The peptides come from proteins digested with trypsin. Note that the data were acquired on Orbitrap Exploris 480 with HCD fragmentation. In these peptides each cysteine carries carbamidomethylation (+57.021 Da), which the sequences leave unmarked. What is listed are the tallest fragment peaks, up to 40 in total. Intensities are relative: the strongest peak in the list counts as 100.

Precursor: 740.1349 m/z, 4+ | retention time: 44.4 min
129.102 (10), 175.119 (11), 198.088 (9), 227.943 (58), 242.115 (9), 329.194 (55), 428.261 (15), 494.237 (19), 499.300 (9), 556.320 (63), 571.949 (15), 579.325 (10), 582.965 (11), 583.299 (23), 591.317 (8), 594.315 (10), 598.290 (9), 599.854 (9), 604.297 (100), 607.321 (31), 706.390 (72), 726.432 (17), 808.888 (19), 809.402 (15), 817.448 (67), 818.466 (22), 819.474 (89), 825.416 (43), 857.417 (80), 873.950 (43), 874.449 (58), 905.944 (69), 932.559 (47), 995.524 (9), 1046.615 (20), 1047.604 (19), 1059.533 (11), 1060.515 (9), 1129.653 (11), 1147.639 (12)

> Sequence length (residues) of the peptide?
Peptide length = 29 residues.

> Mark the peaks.
604.297 is y18+++ | 819.474 is b8 | 857.417 is y17++ | 706.390 is b7 | 905.944 is y18++ | 556.320 is y6 | 874.449 is y18-CH4SO++ 13C | 329.194 is y3 | 932.559 is b9 | 873.950 is y18-CH4SO++ | 825.416 is y17-CH4SO++ | 607.321 is b6 | 494.237 is b5 | 808.888 is y16++ | 726.432 is y8 | 571.949 is y17+++ | 428.261 is y4 | 1059.533 is y11 | 175.119 is y1 | 579.325 is a6 | 594.315 is y12++ | 995.524 is y11-CH4SO | 499.300 is y5

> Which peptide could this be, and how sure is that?
1) DAGLHLVLINTPPGDQEKGEM(+15.99)GLGAVPGR, 0.99